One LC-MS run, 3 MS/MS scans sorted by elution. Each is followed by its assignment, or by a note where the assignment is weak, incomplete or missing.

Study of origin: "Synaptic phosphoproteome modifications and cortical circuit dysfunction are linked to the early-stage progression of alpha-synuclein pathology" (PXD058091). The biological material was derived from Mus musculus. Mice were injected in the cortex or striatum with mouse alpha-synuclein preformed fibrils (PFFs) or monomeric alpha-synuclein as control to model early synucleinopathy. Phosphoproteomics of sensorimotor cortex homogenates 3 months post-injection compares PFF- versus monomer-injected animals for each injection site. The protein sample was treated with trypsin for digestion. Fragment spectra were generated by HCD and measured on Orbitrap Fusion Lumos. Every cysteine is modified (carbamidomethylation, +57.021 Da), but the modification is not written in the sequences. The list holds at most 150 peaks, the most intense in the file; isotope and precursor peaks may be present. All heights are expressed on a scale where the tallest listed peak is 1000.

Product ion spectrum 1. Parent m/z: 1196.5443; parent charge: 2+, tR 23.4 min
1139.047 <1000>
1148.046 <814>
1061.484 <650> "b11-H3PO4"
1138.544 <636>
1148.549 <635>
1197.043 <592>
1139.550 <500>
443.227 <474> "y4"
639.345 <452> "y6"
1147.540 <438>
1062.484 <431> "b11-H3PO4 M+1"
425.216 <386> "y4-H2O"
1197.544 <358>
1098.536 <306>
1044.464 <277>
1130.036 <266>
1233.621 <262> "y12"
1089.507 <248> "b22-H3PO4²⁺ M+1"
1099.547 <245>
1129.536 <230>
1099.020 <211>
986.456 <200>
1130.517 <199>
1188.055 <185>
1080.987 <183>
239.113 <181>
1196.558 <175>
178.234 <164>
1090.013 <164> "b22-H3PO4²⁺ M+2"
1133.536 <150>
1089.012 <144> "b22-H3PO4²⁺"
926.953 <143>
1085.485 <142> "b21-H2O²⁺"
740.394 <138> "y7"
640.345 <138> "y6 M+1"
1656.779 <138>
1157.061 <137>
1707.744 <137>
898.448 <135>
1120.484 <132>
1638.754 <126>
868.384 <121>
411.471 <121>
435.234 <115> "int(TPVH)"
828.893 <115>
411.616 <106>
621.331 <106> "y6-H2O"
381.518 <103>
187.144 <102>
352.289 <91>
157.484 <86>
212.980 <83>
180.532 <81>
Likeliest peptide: T[Phospho]ISSSSERGSSPTHSATPVHTSV, probability 35% / TISSSSERGSS[Phospho]PTHSATPVHTSV, probability 30% / TIS[Phospho]SSSERGSSPTHSATPVHTSV, probability 5% / TISS[Phospho]SSERGSSPTHSATPVHTSV, probability 5%

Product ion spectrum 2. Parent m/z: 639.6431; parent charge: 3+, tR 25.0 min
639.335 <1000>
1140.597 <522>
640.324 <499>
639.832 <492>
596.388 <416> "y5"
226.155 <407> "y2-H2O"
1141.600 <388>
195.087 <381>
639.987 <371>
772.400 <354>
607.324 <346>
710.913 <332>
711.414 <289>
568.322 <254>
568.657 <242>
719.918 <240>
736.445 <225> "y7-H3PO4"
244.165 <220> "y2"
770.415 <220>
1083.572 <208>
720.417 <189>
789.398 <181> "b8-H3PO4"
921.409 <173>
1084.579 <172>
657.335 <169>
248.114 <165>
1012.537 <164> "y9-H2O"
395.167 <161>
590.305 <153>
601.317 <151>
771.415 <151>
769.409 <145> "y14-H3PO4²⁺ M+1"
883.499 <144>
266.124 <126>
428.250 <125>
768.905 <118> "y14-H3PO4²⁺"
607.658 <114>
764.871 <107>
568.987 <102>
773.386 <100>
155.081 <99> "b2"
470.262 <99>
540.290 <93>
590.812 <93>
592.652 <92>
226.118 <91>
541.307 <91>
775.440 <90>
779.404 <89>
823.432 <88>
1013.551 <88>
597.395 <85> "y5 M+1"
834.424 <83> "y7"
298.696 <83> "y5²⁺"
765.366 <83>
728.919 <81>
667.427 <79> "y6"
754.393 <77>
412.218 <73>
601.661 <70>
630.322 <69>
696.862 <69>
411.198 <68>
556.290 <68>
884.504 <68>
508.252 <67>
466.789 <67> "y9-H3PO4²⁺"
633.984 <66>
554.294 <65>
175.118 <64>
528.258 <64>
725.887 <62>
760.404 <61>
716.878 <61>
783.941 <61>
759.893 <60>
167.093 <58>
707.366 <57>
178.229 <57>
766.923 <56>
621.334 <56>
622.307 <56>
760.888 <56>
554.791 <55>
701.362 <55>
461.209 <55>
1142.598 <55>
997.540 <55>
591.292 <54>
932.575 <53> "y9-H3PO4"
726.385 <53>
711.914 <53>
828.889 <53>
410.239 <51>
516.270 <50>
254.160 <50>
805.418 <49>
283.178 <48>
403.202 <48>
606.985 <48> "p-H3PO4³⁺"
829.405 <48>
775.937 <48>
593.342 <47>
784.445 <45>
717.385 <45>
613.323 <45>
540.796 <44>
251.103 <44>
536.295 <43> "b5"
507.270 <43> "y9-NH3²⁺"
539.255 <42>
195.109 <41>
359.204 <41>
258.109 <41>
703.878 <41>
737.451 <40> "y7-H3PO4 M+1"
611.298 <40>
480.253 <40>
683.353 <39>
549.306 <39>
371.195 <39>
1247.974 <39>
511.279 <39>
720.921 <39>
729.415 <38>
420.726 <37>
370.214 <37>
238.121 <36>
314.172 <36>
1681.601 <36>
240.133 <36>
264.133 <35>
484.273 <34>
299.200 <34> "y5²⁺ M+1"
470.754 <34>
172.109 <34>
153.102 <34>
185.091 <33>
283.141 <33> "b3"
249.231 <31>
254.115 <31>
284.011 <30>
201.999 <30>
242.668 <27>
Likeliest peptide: GPQPRPSS[Phospho]PVS[Phospho]APVRPK, probability 90% / GPQPRPS[Phospho]SPVS[Phospho]APVRPK, probability 10%

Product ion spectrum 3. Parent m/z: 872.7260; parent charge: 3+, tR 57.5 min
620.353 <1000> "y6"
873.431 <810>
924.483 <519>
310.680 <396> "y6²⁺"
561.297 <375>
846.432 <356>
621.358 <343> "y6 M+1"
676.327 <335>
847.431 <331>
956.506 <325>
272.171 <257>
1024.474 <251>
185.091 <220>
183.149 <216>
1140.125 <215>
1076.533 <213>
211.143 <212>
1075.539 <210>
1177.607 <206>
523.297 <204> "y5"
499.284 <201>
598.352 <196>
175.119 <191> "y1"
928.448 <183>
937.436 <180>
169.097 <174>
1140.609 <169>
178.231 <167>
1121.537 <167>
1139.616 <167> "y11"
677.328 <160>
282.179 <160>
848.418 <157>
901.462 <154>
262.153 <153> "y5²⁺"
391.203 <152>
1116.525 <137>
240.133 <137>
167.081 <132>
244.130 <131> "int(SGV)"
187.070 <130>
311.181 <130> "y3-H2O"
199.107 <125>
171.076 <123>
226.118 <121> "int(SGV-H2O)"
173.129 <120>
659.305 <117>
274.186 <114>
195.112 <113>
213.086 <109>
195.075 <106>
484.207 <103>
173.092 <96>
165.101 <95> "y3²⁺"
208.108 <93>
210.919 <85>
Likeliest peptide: LAAS[Phospho]YSSDSENQGSYSGVIPPPPGR, probability 15% / LAASY[Phospho]SSDSENQGSYSGVIPPPPGR, probability 10% / LAASYSSDSENQGS[Phospho]YSGVIPPPPGR, probability 10% / LAASYS[Phospho]SDSENQGSYSGVIPPPPGR, probability 10%